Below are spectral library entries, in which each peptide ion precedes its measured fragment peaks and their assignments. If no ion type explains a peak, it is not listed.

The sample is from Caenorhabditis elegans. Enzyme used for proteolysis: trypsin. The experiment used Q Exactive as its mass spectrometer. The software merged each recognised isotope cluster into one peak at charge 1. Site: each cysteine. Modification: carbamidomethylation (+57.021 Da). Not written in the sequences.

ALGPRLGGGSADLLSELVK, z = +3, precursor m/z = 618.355
147.112 : 310 y1
157.133 : 864 a2
185.128 : 311 b2
201.122 : 79 int. LS
242.148 : 58 b3
246.181 : 133 y2
330.166 : 162 int. LSE
575.339 : 520 y5
688.420 : 652 y6
801.506 : 71 y7
806.465 : 57 y16++
916.531 : 163 y8
1052.546 : 999 b12
1165.626 : 58 b13
1668.927 : 847 y17
Chance of being right: 0.99

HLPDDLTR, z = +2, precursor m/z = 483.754
175.119 : 67 y1
223.155 : 590 a2
251.150 : 512 b2
358.684 : 23 y6++
389.248 : 32 y3
504.275 : 138 y4
716.356 : 999 y6
829.442 : 82 y7
Chance of being right: 0.99